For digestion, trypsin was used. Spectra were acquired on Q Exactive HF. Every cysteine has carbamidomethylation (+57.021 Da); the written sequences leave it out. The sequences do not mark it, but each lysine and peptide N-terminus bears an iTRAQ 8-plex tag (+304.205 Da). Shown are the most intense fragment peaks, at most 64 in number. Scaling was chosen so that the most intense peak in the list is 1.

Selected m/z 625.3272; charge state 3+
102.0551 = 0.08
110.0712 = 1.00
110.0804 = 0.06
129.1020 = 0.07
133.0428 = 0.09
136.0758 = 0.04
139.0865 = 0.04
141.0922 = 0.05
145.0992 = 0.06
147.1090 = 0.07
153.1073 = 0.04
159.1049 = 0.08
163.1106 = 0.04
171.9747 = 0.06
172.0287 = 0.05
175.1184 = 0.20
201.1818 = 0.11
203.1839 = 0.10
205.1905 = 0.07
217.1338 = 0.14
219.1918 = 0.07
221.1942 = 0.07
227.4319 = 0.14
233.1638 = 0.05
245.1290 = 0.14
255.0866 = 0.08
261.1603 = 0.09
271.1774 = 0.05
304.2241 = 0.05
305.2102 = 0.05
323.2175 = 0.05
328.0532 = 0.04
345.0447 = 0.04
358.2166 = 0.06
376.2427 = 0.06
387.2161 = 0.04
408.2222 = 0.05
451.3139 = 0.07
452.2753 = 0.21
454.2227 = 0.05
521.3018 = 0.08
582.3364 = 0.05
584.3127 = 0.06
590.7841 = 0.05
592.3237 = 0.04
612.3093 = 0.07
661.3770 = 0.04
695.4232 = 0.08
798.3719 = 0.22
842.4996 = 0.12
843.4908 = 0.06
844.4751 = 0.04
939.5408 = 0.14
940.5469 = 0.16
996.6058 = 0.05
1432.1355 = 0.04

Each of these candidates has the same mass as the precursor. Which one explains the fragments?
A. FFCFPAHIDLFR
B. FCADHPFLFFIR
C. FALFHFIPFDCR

Result: B, FCADHPFLFFIR.

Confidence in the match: confident, 99%
Interpreted peaks: 110.0712: Imm-H, 798.3719: b4, 452.2753: b1, 175.1184: y1, 940.5469: y7+i, 245.1290: internal PF, 939.5408: y7, 217.1338: internal PF-CO, 261.1603: internal FL, 133.0428: Imm-C(cam), 695.4232: y5, 612.3093: b2, 584.3127: a2, 582.3364: y4, 305.2102: tag ion, 271.1774: y2-NH3, 233.1638: internal FL-CO